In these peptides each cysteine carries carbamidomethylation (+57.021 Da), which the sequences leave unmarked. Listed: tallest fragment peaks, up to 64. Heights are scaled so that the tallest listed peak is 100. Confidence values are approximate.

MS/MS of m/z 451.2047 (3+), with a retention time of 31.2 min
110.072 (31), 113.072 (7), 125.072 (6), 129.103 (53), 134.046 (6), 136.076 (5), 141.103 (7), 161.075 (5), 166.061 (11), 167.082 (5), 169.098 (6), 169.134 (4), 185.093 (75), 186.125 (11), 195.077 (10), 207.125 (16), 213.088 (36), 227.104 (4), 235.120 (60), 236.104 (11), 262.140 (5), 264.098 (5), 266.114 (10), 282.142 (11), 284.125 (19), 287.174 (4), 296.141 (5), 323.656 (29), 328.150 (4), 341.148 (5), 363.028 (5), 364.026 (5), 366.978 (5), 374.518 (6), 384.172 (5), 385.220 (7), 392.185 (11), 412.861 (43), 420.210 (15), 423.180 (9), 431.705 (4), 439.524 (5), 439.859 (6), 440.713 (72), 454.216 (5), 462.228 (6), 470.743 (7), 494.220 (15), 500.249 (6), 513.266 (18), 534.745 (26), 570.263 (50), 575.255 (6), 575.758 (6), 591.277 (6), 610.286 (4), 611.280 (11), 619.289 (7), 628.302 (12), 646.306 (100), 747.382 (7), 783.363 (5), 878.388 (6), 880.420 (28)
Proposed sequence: DPAGMPHPETGKD
Confidence in the match: 99%
Modified residues: none
Monoisotopic mass: 1350.5874 Da
Mass error: +3.6 ppm
Species: Homo sapiens
Matched peaks: 134.046 -> y1, 262.140 -> y2, 420.210 -> y4, 646.306 -> y6, 323.656 -> y6^2, 783.363 -> y7, 392.185 -> y7^2, 880.420 -> y8, 440.713 -> y8^2, 534.745 -> y10^2, 570.263 -> y11^2, 412.861 -> y12^3, 213.088 -> b2, 284.125 -> b3, 341.148 -> b4, 628.302 -> y6-18, 431.705 -> y8-18^2, 195.077 -> b2-18, 266.114 -> b3-18, 185.093 -> a2, 141.103 -> internal PA-28, 169.098 -> internal PA, 186.125 -> internal GK, 207.125 -> internal PH-28, 227.104 -> internal PE, 235.120 -> internal PH, 287.174 -> internal TGK, 328.150 -> internal PET, 423.180 -> internal GMPH, 454.216 -> internal PAGMP, 513.266 -> internal PETGK, 591.277 -> internal PAGMPH, 619.289 -> internal PHPETG, 110.072 -> immonium H

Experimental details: The analysed material came from Homo sapiens. Fragmented by HCD.